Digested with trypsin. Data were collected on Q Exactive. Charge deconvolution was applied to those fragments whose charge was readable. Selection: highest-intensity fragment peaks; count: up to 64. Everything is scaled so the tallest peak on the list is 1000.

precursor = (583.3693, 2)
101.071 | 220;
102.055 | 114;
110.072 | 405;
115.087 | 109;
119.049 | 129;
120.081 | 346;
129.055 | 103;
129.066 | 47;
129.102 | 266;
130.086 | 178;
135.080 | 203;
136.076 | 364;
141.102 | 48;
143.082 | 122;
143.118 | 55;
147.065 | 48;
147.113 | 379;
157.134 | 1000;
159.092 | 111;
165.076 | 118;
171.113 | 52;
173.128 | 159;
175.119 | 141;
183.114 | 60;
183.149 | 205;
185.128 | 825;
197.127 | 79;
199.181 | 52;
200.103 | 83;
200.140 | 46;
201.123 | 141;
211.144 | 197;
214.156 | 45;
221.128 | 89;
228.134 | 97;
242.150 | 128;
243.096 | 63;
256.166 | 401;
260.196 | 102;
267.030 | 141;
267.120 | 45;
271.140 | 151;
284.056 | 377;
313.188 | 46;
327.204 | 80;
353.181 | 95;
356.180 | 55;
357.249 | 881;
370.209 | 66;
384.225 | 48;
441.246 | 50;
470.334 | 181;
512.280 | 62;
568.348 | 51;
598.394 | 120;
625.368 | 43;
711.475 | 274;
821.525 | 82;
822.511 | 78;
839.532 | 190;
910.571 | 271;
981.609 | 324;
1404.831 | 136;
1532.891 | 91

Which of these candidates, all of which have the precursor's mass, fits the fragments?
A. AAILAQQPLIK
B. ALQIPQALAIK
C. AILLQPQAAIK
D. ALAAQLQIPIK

Answer: D

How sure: 99%
Peak identities:
m/z 101.071: imm. Q
m/z 115.087: int. AA-CO
m/z 129.102: y1-H2O
m/z 130.086: y1-NH3
m/z 143.082: int. AA
m/z 147.113: y1
m/z 157.134: a2
m/z 183.149: int. IP-CO
m/z 185.128: b2
m/z 200.103: int. AQ
m/z 211.144: int. IP
m/z 214.156: int. QL-CO
m/z 242.150: int. QL
m/z 256.166: b3
m/z 260.196: y2
m/z 271.140: int. AAQ
m/z 313.188: int. AQL
m/z 327.204: b4
m/z 357.249: y3
m/z 370.209: int. QLQ
m/z 384.225: int. LAAQ
m/z 441.246: int. AQLQ
m/z 470.334: y4
m/z 568.348: b6
m/z 598.394: y5
m/z 711.475: y6
m/z 822.511: y7-NH3
m/z 839.532: y7
m/z 910.571: y8
m/z 981.609: y9